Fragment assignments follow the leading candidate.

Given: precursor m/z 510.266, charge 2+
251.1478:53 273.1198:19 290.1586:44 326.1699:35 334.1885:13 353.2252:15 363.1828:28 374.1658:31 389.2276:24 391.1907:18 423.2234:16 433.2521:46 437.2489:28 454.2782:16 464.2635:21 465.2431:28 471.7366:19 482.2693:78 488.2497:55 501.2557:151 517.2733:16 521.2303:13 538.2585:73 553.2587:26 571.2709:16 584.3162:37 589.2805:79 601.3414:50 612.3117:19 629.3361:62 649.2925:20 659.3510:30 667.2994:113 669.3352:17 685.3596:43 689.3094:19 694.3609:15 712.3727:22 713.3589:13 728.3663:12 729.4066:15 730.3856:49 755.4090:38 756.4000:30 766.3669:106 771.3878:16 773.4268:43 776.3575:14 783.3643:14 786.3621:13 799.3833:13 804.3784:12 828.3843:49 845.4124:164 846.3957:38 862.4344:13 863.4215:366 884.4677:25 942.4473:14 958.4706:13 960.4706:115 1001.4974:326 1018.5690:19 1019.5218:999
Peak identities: 391.1907 (y3 +TDR); 538.2585 (y4 +F); 667.2994 (y5 +E); 766.3669 (y6 +V); 863.4215 (y7 +P); 353.2252 (b3 +RPV); 482.2693 (b4 +E); 629.3361 (b5 +F); 730.3856 (b6 +T); 845.4124 (b7 +D); 273.1198 (y2-NH3); 374.1658 (y3-NH3); 521.2303 (y4-NH3); 649.2925 (y5-H2O); 846.3957 (y7-NH3); 464.2635 (b4-H2O); 465.2431 (b4-NH3); 612.3117 (b5-NH3); 712.3727 (b6-H2O); 713.3589 (b6-NH3); 828.3843 (b7-NH3); 601.3414 (a5); 501.2557 (parent-H2O^2); 1019.5218 (parent); 326.1699 (internal-PVE); 689.3094 (internal-PVEFTD)
Rank 1: RPVEFTDR
Posterior probability: 0.99
Lower-ranked matches: n/a
Modifications: none
Chemical formula: C44H70N14O14
Theoretical neutral mass: 1018.5196 Da
Explained intensity: 65%
Protein: Prothrombin (f2, A0A8C9Y2Z2)
Residues: 473-480
Precursor neutral mass: 1018.517 Da

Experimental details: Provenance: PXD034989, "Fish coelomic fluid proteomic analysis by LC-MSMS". The sample was digested using trypsin. Which instrument? timsTOF Pro.